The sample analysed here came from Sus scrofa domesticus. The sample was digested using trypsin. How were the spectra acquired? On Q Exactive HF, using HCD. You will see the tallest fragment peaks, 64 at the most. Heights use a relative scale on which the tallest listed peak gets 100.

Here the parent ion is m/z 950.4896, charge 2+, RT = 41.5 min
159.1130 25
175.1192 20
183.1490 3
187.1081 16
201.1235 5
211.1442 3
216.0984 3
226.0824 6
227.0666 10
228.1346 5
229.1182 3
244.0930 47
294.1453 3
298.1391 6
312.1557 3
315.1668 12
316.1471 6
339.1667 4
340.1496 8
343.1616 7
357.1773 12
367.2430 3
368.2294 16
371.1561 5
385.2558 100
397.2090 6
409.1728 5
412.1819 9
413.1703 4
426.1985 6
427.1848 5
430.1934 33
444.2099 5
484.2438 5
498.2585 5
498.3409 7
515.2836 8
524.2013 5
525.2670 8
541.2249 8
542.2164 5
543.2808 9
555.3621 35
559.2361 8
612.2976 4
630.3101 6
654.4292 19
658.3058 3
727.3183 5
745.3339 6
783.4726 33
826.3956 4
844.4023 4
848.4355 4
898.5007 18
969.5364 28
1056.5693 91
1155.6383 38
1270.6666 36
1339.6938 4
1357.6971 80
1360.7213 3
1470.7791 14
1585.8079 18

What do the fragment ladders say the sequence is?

Converting the precursor at m/z 950.4896 (2+) to neutral mass gives 1898.965 Da.

y ions: C-terminus first, starting mass water plus a proton (19.018):
y1 175.1192: +156.1014 = R
y3 385.2558: +210.1366 = a mass that would fit L/I + P
y4 498.3409: +113.0851 = L/I
y5 555.3621: +57.0212 = G
y6 654.4292: +99.0671 = V
y7 783.4726: +129.0434 = E
y8 898.5007: +115.0281 = D
y9 969.5364: +71.0357 = A
y10 1056.5693: +87.0329 = S
y11 1155.6383: +99.0690 = V
y12 1270.6666: +115.0283 = D
y13 1357.6971: +87.0305 = S
y14 1470.7791: +113.0820 = L/I
y15 1585.8079: +115.0288 = D
What remains between the final y ion and the whole peptide (MH+)? 314.16 = a mass that would fit K + W

b series, N-terminal end first, starting from the mass of a proton (1.007):
b2 187.1081: +186.1008 = a mass that would fit S + V
b3 315.1668: +128.0587 = Q
b4 430.1934: +115.0266 = D
b5 543.2808: +113.0874 = L/I
b6 630.3101: +87.0293 = S
b7 745.3339: +115.0238 = D
b8 844.4023: +99.0684 = V

Result: [186.1008 Da]QDLSDVSADEVGL[210.1366 Da]R, incomplete where a mass is shown. L is written for L/I.

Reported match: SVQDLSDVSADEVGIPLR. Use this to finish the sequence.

SV accounts for the 186.1008 gap (calc. 186.100).
PL accounts for the 210.1366 gap (calc. 210.137).
Peptide mass: 1898.959 Da (calculated).

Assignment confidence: 99%
Explained peaks: y1 at 175.1192, y3 at 385.2558, y4 at 498.3409, y5 at 555.3621, y6 at 654.4292, y7 at 783.4726, y8 at 898.5007, y9 at 969.5364, y10 at 1056.5693, y11 at 1155.6383, y12 at 1270.6666, y13 at 1357.6971, y14 at 1470.7791, y15 at 1585.8079, b2 at 187.1081, b3 at 315.1668, b4 at 430.1934, b5 at 543.2808, b6 at 630.3101, b7 at 745.3339, b8 at 844.4023, y3-H2O at 367.2430, y3-NH3 at 368.2294, y13-H2O at 1339.6938, y16-H2O^2 at 848.4355, b3-NH3 at 298.1391, b4-H2O at 412.1819, b4-NH3 at 413.1703, b5-H2O at 525.2670, b6-H2O at 612.2976, b8-H2O at 826.3956, a2 at 159.1130, a5 at 515.2836, int(IP-CO) at 183.1490, int(LS) at 201.1235, int(IP) at 211.1442, int(QD-CO) at 216.0984, int(VQ) at 228.1346, int(DL) at 229.1182, int(QD) at 244.0930, int(VQD) at 343.1616, int(QDL) at 357.1773, int(QDLS) at 444.2099